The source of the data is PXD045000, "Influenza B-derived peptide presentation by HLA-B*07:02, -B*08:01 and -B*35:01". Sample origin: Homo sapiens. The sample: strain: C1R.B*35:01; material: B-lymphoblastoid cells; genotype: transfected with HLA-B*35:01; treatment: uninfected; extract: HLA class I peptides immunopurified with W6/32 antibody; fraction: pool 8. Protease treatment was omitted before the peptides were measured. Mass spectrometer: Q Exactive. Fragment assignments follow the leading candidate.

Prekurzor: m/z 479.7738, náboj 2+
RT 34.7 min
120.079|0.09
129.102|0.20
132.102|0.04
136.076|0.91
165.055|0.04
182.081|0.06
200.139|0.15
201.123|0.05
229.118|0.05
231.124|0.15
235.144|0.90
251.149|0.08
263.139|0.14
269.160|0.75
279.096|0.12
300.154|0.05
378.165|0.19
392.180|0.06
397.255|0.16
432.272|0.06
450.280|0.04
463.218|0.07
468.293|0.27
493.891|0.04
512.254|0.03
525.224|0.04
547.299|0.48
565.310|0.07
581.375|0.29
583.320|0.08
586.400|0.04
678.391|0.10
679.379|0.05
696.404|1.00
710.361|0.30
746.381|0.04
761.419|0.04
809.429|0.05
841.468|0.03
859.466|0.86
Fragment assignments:
| m/z | ion |
|---|---|
| 132.10 | y1 +L |
| 269.16 | y2 +H |
| 397.26 | y3 +K |
| 468.29 | y4 +A |
| 581.38 | y5 +I |
| 696.40 | y6 +D |
| 859.47 | y7 +Y |
| 263.14 | b2 +VY |
| 378.17 | b3 +D |
| 251.15 | y2-H2O |
| 450.28 | y4-H2O |
| 678.39 | y6-H2O |
| 679.38 | y6-NH3 |
| 809.43 | b7-H2O |
| 235.14 | a2 |
| 200.14 | int(AK) |
| 201.12 | int(DI-CO) |
| 229.12 | int(DI) |
| 279.10 | int(YD) |
| 300.15 | int(DIA) |
| 392.18 | int(YDI) |
| 463.22 | int(YDIA) |
| 136.08 | Imm-Y |
Suggested sequence: VYDIAKHL - high
Mods: none
Calculated mass: 957.5284 Da
Share of listed intensity explained: 78%
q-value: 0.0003
Order not shown by the fragments: none